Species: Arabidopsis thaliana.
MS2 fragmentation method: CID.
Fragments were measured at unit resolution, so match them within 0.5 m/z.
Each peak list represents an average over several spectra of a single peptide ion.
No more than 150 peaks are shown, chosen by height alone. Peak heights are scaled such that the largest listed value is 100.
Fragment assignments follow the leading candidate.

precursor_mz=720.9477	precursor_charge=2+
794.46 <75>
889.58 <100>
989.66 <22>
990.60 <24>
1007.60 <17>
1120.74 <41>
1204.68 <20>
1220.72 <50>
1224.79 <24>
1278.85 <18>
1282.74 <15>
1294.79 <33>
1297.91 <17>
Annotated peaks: y4 (794.46); b5 (889.58); b6 (990.60)
Possible peptides: {"[+304.2054]-QTLLETK[+304.2054]": "good, 90%"}
Organism: Arabidopsis thaliana